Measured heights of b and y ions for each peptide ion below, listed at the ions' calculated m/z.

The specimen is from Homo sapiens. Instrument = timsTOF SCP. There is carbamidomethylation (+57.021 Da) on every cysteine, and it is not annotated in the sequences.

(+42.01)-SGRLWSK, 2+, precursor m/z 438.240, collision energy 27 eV
1. 746.431;277 [y6]
2. 729.368;293 [b6]
3. 689.409;401 [y5]
4. 642.336;999 [b5]
5. 533.308;401 [y4]
6. 456.257;963 [b4]
7. 420.224;293 [y3]
8. 343.172;690 [b3]
9. 234.145;261 [y2]

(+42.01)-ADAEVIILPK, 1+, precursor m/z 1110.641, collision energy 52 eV
1. 867.482;548 [b8]
2. 754.398;999 [b7]
3. 682.486;146 [y6]
4. 641.314;658 [b6]
5. 528.230;426 [b5]
6. 470.334;317 [y4]
7. 429.162;542 [b4]
8. 357.250;865 [y3]

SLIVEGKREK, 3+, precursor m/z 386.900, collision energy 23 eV
1. 845.484;338 [y7]
2. 746.416;142 [y6]
3. 617.373;230 [y5]
4. 560.352;446 [y4]
5. 536.330;149 [y9²⁺]
6. 479.788;790 [y8²⁺]
7. 432.257;607 [y3]
8. 423.246;999 [y7²⁺]
9. 373.711;938 [y6²⁺]
10. 309.190;533 [y5²⁺]
11. 276.155;932 [y2]

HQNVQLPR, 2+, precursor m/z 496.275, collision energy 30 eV
1. 854.484;500 [y7]
2. 726.426;999 [y6]
3. 720.379;291 [b6]
4. 612.383;287 [y5]
5. 607.295;304 [b5]
6. 513.314;87 [y4]
7. 479.236;333 [b4]
8. 385.256;907 [y3]
9. 380.168;266 [b3]
10. 272.172;358 [y2]
11. 266.125;920 [b2]

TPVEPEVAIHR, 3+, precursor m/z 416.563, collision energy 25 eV
1. 1049.574;27 [y9]
2. 950.505;83 [y8]
3. 823.420;23 [b8]
4. 821.463;245 [y7]
5. 752.383;49 [b7]
6. 724.410;100 [y6]
7. 653.314;284 [b6]
8. 595.367;393 [y5]
9. 573.817;56 [y10²⁺]
10. 525.291;58 [y9²⁺]
11. 524.271;224 [b5]
12. 496.299;999 [y4]
13. 475.756;51 [y8²⁺]
14. 427.219;294 [b4]
15. 425.262;525 [y3]
16. 411.235;425 [y7²⁺]
17. 312.178;480 [y2]
18. 298.187;40 [y5²⁺]
19. 298.176;64 [b3]
20. 248.653;45 [y4²⁺]

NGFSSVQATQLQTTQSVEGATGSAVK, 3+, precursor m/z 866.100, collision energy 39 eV
1. 1362.665;73 [b13]
2. 1335.675;81 [y14]
3. 1261.617;185 [b12]
4. 1133.580;282 [y12]
5. 1133.559;209 [b11]
6. 1020.474;459 [b10]
7. 1005.521;773 [y11]
8. 938.984;814 [y19²⁺]
9. 918.489;556 [y10]
10. 892.416;459 [b9]
11. 852.942;758 [y17²⁺]
12. 819.421;564 [y9]
13. 791.368;379 [b8]
14. 788.912;943 [y16²⁺]
15. 732.370;556 [y15²⁺]
16. 720.331;621 [b7]
17. 690.378;725 [y8]
18. 668.341;459 [y14²⁺]
19. 633.357;508 [y7]
20. 617.817;999 [y13²⁺]
21. 592.273;500 [b6]
22. 567.293;532 [y12²⁺]
23. 562.320;669 [y6]
24. 493.204;870 [b5]
25. 461.272;894 [y5]
26. 406.172;435 [b4]
27. 404.250;854 [y4]
28. 319.140;508 [b3]
29. 317.218;532 [y3]
30. 246.181;363 [y2]